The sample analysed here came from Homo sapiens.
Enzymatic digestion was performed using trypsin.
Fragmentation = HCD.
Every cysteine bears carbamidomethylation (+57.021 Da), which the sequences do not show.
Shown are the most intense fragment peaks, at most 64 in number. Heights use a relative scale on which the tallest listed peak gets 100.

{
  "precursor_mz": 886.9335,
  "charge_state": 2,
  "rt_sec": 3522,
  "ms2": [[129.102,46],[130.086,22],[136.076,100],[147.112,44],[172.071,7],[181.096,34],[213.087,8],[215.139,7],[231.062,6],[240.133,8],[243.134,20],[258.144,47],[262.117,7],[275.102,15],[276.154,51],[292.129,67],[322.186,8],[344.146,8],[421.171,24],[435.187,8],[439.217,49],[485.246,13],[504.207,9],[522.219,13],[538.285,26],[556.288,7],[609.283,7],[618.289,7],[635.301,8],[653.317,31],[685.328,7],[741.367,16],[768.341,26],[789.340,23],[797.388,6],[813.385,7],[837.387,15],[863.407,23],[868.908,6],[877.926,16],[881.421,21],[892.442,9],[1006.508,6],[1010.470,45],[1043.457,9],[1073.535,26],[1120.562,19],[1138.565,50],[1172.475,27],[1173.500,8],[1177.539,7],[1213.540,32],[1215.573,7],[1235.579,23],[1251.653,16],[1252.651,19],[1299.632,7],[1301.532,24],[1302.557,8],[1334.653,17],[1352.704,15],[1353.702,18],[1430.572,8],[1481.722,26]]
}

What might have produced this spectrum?
YQETLKEIDDVYEK
Probability correct: 0.99
Competing matches: nothing close

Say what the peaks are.
imm Y: 136.076
b2: 292.129
y2: 276.154
y9: 1138.565
y3: 439.217
y2-H2O: 258.144
y1-H2O: 129.102
y8: 1010.470
y1: 147.112
y5: 653.317
y12: 1481.722
y4: 538.285
y6: 768.341
b3: 421.171
y7-H2O: 863.407
b10: 1235.579
y1-NH3: 130.086
y7: 881.421
internal EI: 243.134
b9: 1120.562
y10 isotope: 1252.651
y11 isotope: 1353.702
b11: 1334.653
y12++: 741.367
y10: 1251.653
precursor-H2O++: 877.926
b2-NH3: 275.102
y11: 1352.704
b4: 522.219
b7: 892.442
b4-H2O: 504.207
b5: 635.301
internal IDD: 344.146
internal TL: 215.139
b10++: 618.289
b10-H2O++: 609.283
internal DD: 231.062

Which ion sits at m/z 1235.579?
Ion: b10. m/z: 1235.579. Corresponds to the first 10 residues (YQETLKEIDD), charge 1+.